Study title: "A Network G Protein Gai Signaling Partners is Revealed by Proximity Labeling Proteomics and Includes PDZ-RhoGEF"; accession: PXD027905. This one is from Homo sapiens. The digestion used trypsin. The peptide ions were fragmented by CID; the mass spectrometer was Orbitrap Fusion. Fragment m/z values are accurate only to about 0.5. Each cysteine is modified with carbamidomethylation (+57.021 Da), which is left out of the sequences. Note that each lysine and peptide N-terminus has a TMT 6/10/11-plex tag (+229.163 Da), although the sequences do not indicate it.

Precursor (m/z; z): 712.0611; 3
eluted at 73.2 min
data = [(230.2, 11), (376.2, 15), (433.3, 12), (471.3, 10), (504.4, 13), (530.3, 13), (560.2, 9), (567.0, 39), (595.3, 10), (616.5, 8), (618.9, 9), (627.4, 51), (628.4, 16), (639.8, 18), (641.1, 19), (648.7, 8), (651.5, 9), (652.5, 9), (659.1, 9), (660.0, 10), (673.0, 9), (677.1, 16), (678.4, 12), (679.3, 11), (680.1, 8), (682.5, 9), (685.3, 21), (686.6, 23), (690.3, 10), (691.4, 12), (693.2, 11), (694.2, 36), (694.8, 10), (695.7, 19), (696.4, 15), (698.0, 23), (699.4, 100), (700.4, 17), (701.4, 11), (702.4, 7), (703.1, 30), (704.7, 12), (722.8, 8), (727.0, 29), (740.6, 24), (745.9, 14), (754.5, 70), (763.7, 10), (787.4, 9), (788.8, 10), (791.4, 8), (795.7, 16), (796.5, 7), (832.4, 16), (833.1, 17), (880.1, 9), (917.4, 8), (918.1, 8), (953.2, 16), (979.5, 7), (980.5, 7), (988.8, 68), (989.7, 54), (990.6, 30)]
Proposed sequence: AGLGGTGCSCKPPGK
How sure: 99%
Alternative assignments: none close
Elemental formula: C82[13C]12H159N22[15N]3O26S2
Bond coverage: 9 of 14
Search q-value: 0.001
Source protein: Zinc finger BED domain-containing protein 4 (ZBED4, O75132)
Position in protein: 59-73
Residues whose order the peaks leave open: G2-L3, G4-T6, S9-K11
What each peak is: 376.2 (y_1), 433.3 (y_2), 530.3 (y_3), 627.4 (y_4), 616.5 (y_7++), 696.4 (y_8++), 832.4 (y_12++), 917.4 (y_14++), 471.3 (b_3), 686.6 (b_6), 754.5 (b_11++), 567.0 (b_10-H2O++), 880.1 (b_14++ or y_13-H2O++), 628.4 (y_4 iso1)